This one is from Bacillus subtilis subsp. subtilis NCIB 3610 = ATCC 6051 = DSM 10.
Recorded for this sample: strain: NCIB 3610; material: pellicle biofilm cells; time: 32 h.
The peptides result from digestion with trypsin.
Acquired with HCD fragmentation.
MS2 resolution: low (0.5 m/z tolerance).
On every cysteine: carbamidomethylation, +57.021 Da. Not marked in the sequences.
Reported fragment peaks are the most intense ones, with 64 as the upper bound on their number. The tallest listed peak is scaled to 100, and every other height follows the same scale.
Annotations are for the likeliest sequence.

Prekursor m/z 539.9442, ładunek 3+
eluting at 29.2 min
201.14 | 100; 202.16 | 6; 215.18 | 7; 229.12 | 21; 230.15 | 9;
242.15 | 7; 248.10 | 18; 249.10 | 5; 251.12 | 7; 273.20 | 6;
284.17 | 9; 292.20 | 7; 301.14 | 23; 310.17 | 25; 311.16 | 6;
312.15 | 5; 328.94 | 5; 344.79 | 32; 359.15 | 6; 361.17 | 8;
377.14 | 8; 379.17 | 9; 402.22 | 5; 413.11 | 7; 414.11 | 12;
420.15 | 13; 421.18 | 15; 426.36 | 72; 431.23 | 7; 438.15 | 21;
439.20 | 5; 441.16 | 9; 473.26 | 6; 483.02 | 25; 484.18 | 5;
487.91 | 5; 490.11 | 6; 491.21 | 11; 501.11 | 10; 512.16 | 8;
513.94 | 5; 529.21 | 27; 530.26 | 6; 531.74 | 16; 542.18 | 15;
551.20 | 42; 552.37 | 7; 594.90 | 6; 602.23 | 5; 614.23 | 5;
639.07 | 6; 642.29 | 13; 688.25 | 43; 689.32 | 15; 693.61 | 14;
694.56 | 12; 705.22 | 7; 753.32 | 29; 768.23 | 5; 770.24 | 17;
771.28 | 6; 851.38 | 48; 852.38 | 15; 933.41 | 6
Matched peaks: 248.10: y2+, 377.14: y3+, 529.21: y9++, 594.90: y10++, 426.36: y11+++, 753.32: y13++, 215.18: b2+, 414.11: b7++, 359.15: y3-H2O+, 473.26: y4-NH3+
Matches:
1. ITQSMHESLTIETK | fairly confident
Monoisotopic mass: 1616.8080 Da
Error: +1.7 ppm
Bond coverage: 8 of 13
Organism: Bacillus subtilis
Precursor neutral mass: 1616.811 Da